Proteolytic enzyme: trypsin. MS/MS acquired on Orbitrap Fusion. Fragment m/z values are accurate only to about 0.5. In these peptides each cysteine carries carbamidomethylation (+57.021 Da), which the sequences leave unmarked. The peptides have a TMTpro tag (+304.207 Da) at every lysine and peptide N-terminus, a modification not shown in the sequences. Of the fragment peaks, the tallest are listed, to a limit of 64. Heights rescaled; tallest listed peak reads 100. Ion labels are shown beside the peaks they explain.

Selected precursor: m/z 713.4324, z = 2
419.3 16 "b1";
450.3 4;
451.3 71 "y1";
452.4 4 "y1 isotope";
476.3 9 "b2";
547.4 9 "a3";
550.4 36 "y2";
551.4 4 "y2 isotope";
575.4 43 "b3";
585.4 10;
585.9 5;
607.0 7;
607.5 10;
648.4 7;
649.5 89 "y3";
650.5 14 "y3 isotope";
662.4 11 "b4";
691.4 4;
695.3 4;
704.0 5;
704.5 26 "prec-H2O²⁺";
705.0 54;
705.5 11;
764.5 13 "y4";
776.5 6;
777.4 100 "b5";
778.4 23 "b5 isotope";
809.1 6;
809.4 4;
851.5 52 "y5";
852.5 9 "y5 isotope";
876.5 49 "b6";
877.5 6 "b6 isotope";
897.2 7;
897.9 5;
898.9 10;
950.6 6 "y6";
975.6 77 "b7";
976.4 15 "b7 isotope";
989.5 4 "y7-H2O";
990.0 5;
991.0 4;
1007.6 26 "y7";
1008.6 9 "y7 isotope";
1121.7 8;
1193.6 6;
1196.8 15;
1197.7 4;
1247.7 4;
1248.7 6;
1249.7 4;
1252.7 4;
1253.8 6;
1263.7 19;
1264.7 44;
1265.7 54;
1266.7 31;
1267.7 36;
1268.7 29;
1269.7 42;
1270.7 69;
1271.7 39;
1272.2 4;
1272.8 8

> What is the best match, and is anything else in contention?
NGVSDVVK
Chance of being right: 0.99